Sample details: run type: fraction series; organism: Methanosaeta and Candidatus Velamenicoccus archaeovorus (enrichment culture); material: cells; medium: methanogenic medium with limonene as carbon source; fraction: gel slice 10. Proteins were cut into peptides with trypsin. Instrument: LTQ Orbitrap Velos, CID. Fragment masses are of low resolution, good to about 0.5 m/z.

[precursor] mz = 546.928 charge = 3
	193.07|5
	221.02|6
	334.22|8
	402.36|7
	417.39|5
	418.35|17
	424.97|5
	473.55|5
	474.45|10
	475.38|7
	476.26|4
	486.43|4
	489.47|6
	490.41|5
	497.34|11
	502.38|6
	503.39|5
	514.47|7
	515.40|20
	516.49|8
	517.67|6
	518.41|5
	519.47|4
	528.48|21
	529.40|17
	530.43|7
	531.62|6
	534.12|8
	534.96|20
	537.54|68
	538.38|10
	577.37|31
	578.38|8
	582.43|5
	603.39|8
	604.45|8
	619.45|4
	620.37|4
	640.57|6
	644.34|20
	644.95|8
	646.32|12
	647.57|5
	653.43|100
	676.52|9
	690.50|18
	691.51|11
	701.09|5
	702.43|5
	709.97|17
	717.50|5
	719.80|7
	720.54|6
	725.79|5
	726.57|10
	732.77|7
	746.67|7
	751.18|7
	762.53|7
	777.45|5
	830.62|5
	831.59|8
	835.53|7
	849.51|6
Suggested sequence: GYLPQEM[Oxidation]SAQELEK
ID confidence: 99%
Modifications: oxidation on M7; Theoretical neutral mass: 1637.7607 Da; Share of listed intensity explained: 30%; Backbone bonds with an ion: 6 of 13; Precursor neutral mass: 1637.762 Da
Peaks accounted for: 518.41 y4; 646.32 y5 +Q; 717.50 y6 +A; 653.43 y11++; 709.97 y12++ +L; 221.02 b2 +GY; 334.22 b3 +L; 418.35 b7++; 497.34 b9++ +SA; 644.34 y11-H2O++; 193.07 a2